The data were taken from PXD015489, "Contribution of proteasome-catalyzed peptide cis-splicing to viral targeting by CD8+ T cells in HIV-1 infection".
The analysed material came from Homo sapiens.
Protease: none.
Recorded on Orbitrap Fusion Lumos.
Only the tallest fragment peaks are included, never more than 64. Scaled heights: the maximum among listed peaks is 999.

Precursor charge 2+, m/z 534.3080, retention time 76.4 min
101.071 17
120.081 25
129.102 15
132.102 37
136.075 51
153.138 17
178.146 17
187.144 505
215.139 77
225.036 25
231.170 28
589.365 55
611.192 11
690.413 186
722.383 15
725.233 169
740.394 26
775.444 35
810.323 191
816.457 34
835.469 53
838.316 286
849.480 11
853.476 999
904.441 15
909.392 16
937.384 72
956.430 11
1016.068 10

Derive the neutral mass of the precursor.
1066.601 Da, i.e. (m/z − 1.00728) × 2.

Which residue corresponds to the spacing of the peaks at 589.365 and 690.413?
A difference of 101.048 is observed; it matches threonine (T), residue mass 101.048.

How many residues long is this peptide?
Number of residues: 9.

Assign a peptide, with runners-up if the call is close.
TIYTTRISL
Confidence: near certain
Other candidates: n/a

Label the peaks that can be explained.
132.102 -> y1; 589.365 -> y5; 690.413 -> y6; 853.476 -> y7; 215.139 -> b2; 849.480 -> b7; 835.469 -> y7-H2O; 187.144 -> a2; 136.075 -> Imm-Y

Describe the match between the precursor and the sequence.
That is an error of -0.8 ppm, since the calculated m/z is 534.3084.